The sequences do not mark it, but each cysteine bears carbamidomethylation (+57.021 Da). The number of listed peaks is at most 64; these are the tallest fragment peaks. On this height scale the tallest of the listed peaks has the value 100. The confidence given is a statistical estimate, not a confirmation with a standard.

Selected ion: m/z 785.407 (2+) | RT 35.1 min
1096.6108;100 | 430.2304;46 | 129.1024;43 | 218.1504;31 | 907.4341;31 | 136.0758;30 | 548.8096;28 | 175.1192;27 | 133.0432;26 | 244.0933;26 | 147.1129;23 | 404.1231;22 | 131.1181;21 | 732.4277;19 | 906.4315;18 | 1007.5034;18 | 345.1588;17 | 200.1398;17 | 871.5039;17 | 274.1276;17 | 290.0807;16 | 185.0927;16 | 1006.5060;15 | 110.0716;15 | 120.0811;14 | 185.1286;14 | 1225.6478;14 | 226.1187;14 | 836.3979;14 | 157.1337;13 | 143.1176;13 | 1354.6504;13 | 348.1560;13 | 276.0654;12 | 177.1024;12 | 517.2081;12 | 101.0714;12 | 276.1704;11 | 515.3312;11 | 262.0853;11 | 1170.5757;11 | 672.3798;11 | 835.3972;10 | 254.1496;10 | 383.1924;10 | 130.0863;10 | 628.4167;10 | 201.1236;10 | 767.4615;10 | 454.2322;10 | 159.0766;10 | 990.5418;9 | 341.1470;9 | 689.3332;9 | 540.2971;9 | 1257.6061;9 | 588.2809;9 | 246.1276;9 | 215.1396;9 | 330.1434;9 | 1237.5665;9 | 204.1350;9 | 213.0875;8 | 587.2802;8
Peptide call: IACEPQNEINLLR
Probability correct: 99%
Modified residues: only the fixed ones
Chemical formula: C66H112N20O22S
Monoisotopic mass: 1568.7981 Da
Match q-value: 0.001
From protein: Integrin alpha-6 (ITGA6, A0A9L0SUH9)
Precursor neutral mass: 1568.799 Da
Assigned peaks: {"y1": 175.1192, "y4": 515.3312, "y5": 628.4167, "y7": 871.5039, "y9": 1096.6108, "y9 2+": 548.8096, "y10": 1225.6478, "b2": 185.1286, "b3": 345.1588, "y9-NH3 2+": 540.2971, "a2": 157.1337, "imm(Q)": 101.0714, "imm(C(cam))": 133.0432}

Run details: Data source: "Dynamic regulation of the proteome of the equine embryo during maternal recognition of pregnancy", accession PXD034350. The sample originates from Equus caballus. The study examines how the proteome and transcriptome of the equine embryo change during maternal recognition of pregnancy. Embryos were collected by uterine flushing from mares on days 10 to 13 after ovulation, and proteins were compared mainly between small (≤5 mm) and large (≥7 mm) embryos. Sample details: material: embryo (conceptus). The proteins had been digested by trypsin. Instrument = Q Exactive HF; fragmentation = HCD.